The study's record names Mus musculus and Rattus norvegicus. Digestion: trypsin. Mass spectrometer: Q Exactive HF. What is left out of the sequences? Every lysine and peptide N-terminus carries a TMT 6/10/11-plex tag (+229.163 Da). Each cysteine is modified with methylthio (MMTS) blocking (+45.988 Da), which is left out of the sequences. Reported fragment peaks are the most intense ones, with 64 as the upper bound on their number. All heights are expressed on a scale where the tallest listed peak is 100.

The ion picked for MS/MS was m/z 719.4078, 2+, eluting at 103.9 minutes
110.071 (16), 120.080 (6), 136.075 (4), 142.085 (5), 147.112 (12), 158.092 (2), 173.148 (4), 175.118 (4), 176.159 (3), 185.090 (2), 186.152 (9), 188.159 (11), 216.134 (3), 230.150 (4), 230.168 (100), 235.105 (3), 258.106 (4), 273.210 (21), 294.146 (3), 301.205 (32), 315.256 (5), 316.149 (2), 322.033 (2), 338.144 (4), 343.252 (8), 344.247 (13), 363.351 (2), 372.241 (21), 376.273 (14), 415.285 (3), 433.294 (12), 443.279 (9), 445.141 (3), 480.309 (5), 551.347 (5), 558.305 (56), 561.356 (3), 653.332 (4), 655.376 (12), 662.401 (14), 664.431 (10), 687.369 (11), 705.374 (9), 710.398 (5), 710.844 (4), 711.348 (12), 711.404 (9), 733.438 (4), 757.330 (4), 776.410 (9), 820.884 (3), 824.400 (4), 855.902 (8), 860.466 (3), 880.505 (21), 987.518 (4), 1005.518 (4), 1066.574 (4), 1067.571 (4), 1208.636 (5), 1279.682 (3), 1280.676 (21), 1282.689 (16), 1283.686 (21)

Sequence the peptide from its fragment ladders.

The precursor sits at m/z 719.4078 with charge 2+, so the neutral mass is 1436.801 Da.

We read the y series from the C-terminus, starting from water plus a proton (19.018):
y1 376.273: +357.255 = K(+229.16)
y2 433.294: +57.021 = G
y3 561.356: +128.062 = Q
y4 662.401: +101.045 = T
y5 733.438: +71.037 = A
y6 880.505: +147.067 = F
y 1066.574: +186.069 = a gap that could be W, or A + D, or E + G
Remainder from the last y ion to MH+: 371.23 = perhaps A + A, after taking off the terminal +229.16

Reading the b ions from the N-terminus, with a proton (1.007) as the start:
b1 301.205: +300.198 = A with the terminal +229.16
b2 372.241: +71.036 = A
b3 443.279: +71.038 = A
b4 558.305: +115.026 = D
b5 705.374: +147.069 = F
b6 776.410: +71.036 = A
b8 1005.518: +229.108 = a gap that could be Q + T
From the last b ion to the whole peptide (MH+, less water): 414.28 = a gap that could be G + K(+229.16)

The matching sequence is AAADFATQGK, which has a calculated mass of 1436.803 Da.

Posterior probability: 0.99
Identified fragments:
tag ion: 230.168
b4: 558.305
b1: 301.205
a1: 273.210
y6: 880.505
b2: 372.241
y1: 376.273
y4: 662.401
a2: 344.247
y2: 433.294
b5-H2O: 687.369
b6: 776.410
b3: 443.279
b5: 705.374
imm(F): 120.080
parent-H2O++: 710.398
y5: 733.438
y8 isotope: 1067.571
y8: 1066.574
int AAD: 258.106
b8: 1005.518
y3: 561.356
a3: 415.285